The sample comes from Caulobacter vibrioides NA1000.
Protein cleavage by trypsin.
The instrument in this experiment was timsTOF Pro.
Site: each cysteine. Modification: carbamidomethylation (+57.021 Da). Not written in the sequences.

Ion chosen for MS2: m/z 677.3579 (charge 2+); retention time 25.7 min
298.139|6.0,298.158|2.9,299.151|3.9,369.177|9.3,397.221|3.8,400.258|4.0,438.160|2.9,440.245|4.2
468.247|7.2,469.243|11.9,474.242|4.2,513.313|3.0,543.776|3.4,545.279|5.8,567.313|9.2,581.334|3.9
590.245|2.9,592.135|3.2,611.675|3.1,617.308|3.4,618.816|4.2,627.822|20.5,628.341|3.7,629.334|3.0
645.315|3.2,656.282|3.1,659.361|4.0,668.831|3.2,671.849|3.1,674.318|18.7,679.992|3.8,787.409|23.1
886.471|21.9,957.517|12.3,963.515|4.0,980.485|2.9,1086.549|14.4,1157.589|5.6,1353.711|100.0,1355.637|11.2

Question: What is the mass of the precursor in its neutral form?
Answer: Result 1352.701 Da; calc: (m/z − 1.00728) × 2.

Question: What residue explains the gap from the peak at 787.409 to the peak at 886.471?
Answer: Subtraction gives 99.062, which matches the residue mass of valine (V) (99.068).

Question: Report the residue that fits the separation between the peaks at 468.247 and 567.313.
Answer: The gap amounts to 99.066; the matching residue is valine (V) at residue mass 99.068.

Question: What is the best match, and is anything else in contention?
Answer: VPAEAVLEANGQR - almost certain

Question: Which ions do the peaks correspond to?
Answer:
| m/z | ion |
|---|---|
| 474.242 | y4 |
| 545.279 | y5 |
| 674.318 | y6 |
| 787.409 | y7 |
| 886.471 | y8 |
| 957.517 | y9 |
| 1086.549 | y10 |
| 543.776 | y10++ |
| 1157.589 | y11 |
| 627.822 | y12++ |
| 468.247 | b5 |
| 567.313 | b6 |
| 618.816 | y12-H2O++ |
| 1353.711 | precursor |
| 298.139 | internal PAE |
| 369.177 | internal PAEA |

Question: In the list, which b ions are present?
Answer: b5 and b6.

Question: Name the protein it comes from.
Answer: Periplasmic multidrug efflux lipoprotein (CCNA_03218, A0A0H3CCK1), residues 285 to 297.

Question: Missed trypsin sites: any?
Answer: Zero missed sites.